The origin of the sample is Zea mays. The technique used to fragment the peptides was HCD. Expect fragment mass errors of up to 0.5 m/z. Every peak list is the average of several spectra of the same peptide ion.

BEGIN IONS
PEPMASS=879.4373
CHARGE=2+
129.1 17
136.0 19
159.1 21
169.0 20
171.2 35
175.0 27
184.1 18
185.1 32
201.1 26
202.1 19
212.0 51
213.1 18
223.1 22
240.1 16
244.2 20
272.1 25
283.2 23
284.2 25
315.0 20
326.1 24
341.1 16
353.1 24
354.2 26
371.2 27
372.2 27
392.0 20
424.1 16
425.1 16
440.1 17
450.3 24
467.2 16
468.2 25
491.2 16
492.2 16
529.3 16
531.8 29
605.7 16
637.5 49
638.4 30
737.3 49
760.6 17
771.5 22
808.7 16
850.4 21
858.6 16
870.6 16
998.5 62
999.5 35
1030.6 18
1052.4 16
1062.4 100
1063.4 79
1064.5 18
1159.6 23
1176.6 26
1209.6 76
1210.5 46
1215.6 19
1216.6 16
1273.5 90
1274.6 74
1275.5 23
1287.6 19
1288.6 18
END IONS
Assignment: VAISNPNPDIVM(ox)VGC(cam)R
P(correct): 99%
Mods: oxidation on M12 and carbamidomethylation on C15
Elemental formula: C73H124N22O24S2
Calculated monoisotopic mass: 1756.8600 Da
Share of listed intensity explained: 41%
Backbone bonds with an ion: 11 of 15
Order taken from the database: V1-A2, P8-D9, V11-M12, G14-C15
Fragment annotation: 171.2 [b2], 175.0 [y1], 284.2 [b3], 353.1 [b4-18], 371.2 [b4], 392.0 [y3], 467.2 [b5-18], 468.2 [b5-17], 491.2 [y4], 531.8 [y9^2], 637.5 [y11^2], 737.3 [y6], 850.4 [y7], 870.6 [p-18^2], 1062.4 [y9], 1063.4 [y9 isotope], 1176.6 [y10], 1273.5 [y11], 1274.6 [y11 isotope]